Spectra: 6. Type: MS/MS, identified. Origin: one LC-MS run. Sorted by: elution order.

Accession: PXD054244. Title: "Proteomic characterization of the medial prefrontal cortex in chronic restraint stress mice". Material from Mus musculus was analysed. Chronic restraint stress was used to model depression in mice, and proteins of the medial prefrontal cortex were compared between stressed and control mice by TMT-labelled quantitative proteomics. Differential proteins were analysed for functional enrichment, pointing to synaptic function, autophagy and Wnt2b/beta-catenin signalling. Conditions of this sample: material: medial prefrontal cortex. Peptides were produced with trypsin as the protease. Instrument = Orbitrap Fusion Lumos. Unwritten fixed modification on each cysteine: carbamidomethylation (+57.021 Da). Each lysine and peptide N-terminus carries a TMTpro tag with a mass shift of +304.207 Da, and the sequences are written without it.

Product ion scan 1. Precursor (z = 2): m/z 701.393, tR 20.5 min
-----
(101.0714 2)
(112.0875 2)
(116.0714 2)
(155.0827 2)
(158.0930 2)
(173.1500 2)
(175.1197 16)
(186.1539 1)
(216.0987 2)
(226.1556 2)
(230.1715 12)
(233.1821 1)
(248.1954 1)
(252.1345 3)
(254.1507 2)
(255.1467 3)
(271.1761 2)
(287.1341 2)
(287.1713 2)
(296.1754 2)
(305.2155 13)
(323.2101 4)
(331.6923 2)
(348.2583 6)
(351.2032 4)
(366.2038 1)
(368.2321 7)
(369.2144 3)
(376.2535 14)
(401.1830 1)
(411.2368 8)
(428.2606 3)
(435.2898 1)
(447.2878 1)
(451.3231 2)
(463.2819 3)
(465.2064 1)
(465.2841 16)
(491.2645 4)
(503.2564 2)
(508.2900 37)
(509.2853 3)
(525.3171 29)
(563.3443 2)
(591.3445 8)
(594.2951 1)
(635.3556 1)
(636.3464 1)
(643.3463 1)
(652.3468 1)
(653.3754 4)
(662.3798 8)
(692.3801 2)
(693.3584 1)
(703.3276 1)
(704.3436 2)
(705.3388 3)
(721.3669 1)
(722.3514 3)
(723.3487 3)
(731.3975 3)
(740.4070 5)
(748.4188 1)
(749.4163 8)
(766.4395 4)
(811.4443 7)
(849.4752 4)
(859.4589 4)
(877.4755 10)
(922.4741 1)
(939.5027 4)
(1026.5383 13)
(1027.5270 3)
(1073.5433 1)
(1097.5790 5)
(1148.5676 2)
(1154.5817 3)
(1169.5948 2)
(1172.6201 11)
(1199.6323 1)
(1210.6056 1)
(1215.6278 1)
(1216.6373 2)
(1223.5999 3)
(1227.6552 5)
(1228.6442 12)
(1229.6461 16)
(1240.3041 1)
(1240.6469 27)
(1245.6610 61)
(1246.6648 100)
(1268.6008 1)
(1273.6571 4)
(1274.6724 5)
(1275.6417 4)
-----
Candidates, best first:
1. ASQASQPPGVR, secure, 99%
Explained peaks: 508.2900 -> y5-NH3; 525.3171 -> y5; 175.1197 -> y1; 376.2535 -> b1; 305.2155 -> whole tag; 1026.5383 -> y10; 877.4755 -> b6; 411.2368 -> y4-NH3; 662.3798 -> b4; 749.4163 -> b5; 591.3445 -> b3; 811.4443 -> y8; 348.2583 -> a1; 740.4070 -> y7; 939.5027 -> y9; 351.2032 -> internal PPGV; 653.3754 -> y6; 849.4752 -> a6; 859.4589 -> b6-H2O; 463.2819 -> b2; 731.3975 -> b5-H2O; 428.2606 -> y4; 252.1345 -> internal PPG; 101.0714 -> Imm-Q; 254.1507 -> internal PGV; 563.3443 -> a3; 287.1341 -> internal SQA; 158.0930 -> y1-NH3; 112.0875 -> Imm-R-NH3; 636.3464 -> y6-NH3; 922.4741 -> y9-NH3; 435.2898 -> a2

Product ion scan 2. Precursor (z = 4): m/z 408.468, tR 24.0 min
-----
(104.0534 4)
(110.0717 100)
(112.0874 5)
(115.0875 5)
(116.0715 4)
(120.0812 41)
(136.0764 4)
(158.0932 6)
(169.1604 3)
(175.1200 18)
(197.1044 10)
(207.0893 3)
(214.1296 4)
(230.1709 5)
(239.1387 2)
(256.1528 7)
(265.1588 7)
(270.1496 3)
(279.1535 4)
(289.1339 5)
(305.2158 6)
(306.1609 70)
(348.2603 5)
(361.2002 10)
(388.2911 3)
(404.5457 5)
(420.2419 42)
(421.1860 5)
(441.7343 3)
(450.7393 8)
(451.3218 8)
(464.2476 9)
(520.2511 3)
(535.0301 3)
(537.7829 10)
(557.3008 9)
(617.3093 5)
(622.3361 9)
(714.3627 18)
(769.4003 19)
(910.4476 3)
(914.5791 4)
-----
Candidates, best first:
1. DHFGRPPVDMR, secure, 99%
Explained peaks: 110.0717 -> Imm-H; 306.1609 -> y2; 420.2419 -> b1; 120.0812 -> Imm-F; 714.3627 -> y6; 175.1200 -> y1; 537.7829 -> y9++; 361.2002 -> internal FGR; 464.2476 -> y8++; 557.3008 -> b2; 450.7393 -> b5-NH3++; 305.2158 -> whole tag; 158.0932 -> y1-NH3; 617.3093 -> y5; 289.1339 -> y2-NH3; 421.1860 -> y3; 112.0874 -> Imm-R-NH3; 404.5457 -> y10+++; 214.1296 -> internal GR; 104.0534 -> Imm-M; 279.1535 -> b2++; 270.1496 -> b2-H2O++; 910.4476 -> y8-NH3; 520.2511 -> y4

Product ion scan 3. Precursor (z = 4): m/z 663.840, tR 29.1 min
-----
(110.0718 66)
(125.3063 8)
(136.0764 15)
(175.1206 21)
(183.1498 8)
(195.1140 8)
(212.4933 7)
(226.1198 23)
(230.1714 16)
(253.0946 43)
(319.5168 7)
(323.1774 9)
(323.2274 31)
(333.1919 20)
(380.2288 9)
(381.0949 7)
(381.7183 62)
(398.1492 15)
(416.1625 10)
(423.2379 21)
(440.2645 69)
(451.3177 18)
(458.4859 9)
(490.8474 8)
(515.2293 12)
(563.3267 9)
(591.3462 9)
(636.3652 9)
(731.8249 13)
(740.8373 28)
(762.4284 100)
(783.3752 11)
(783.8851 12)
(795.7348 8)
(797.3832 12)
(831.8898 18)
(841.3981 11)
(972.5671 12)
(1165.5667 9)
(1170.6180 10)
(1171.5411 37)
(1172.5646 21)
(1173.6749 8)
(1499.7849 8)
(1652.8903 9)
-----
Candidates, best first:
1. HDYVEDSSEGGLSPLPPQPPAR, probable, 90%
Explained peaks: 762.4284 -> y7; 440.2645 -> y4; 110.0718 -> Imm-H; 381.7183 -> y7++; 740.8373 -> b11++; 226.1198 -> internal PQ; 423.2379 -> y4-NH3; 175.1206 -> y1; 333.1919 -> y6++; 831.8898 -> b13-H2O++; 136.0764 -> Imm-Y; 731.8249 -> b11-H2O++; 972.5671 -> y9; 797.3832 -> b12++; 195.1140 -> internal PP

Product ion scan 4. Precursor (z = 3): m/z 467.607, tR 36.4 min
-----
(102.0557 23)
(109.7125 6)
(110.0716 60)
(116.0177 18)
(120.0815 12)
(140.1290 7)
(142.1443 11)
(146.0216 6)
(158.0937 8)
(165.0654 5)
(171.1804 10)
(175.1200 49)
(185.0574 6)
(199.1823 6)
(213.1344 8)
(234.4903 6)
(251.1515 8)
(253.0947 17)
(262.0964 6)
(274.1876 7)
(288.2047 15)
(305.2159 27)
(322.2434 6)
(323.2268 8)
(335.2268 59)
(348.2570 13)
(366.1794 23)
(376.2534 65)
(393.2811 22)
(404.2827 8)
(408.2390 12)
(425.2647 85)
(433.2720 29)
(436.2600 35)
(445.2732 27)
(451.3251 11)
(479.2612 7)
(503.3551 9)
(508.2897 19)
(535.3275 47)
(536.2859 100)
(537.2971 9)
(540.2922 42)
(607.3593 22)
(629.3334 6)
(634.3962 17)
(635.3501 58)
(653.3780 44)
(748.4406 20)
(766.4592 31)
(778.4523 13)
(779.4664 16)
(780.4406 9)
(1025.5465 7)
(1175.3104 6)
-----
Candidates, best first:
1. ACVLIDHLR, secure, 99%
Explained peaks: 536.2859 -> b2; 425.2647 -> y3; 376.2534 -> b1; 110.0716 -> Imm-H; 635.3501 -> b3; 175.1200 -> y1; 653.3780 -> y5; 540.2922 -> y4; 766.4592 -> y6; 433.2720 -> y7++; 305.2159 -> whole tag; 366.1794 -> internal IDH; 607.3593 -> a3; 748.4406 -> b4; 508.2897 -> a2; 253.0947 -> internal DH; 288.2047 -> y2; 348.2570 -> a1; 408.2390 -> y3-NH3; 158.0937 -> y1-NH3; 213.1344 -> y3++; 251.1515 -> internal HL; 479.2612 -> internal LIDH

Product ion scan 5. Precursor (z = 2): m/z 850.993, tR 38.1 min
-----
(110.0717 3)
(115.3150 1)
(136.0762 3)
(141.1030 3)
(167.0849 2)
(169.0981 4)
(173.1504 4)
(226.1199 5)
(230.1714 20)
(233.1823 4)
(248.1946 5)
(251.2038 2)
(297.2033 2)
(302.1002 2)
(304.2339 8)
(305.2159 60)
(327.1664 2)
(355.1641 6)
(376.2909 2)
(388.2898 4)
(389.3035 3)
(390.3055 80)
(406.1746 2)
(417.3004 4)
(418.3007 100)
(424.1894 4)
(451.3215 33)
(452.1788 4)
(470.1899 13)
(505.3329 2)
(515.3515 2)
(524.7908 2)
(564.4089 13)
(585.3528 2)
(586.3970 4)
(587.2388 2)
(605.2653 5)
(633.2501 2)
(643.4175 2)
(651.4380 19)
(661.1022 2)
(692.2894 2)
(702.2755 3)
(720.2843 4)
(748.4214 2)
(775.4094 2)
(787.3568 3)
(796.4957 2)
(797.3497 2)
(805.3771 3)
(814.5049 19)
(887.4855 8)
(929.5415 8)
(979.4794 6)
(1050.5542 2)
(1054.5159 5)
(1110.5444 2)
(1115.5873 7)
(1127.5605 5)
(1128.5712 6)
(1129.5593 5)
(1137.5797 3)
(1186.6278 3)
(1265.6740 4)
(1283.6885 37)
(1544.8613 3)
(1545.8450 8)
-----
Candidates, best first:
1. IPAGEDYSLK, secure, 99%
Explained peaks: 418.3007 -> b1; 390.3055 -> a1; 305.2159 -> whole tag; 1283.6885 -> y9; 451.3215 -> y1; 651.4380 -> y3; 814.5049 -> y4; 564.4089 -> y2; 470.1899 -> internal PAGED; 929.5415 -> y5; 887.4855 -> b6; 1115.5873 -> y7; 355.1641 -> internal PAGE; 226.1199 -> internal PAG; 586.3970 -> b3; 1265.6740 -> y9-H2O; 169.0981 -> internal PA; 141.1030 -> internal PA-CO; 1186.6278 -> y8; 136.0762 -> Imm-Y; 1137.5797 -> b8; 1050.5542 -> b7; 302.1002 -> internal GED; 643.4175 -> b4; 515.3515 -> b2; 796.4957 -> y4-H2O

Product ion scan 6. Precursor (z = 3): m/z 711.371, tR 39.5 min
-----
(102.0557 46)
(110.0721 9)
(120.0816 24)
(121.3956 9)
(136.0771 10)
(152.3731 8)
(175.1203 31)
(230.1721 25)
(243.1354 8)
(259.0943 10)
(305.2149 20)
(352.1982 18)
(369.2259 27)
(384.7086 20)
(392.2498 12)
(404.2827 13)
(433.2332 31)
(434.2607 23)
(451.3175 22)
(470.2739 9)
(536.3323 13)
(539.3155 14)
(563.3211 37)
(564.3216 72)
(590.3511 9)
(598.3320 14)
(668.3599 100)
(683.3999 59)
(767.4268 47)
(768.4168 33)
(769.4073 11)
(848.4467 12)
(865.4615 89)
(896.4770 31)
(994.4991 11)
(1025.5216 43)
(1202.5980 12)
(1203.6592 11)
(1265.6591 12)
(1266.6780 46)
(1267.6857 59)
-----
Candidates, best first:
1. SFEVEEIEPPNSTPPR, secure, 99%
Explained peaks: 668.3599 -> b3; 865.4615 -> y8; 767.4268 -> b4; 102.0557 -> Imm-E; 1025.5216 -> b6; 768.4168 -> y7; 896.4770 -> b5; 433.2332 -> y8++; 175.1203 -> y1; 369.2259 -> y3; 120.0816 -> Imm-F; 305.2149 -> whole tag; 384.7086 -> y7++; 352.1982 -> y3-NH3; 539.3155 -> b2; 392.2498 -> b1; 848.4467 -> y8-NH3; 994.4991 -> y9; 259.0943 -> internal EE; 470.2739 -> y4; 243.1354 -> internal EI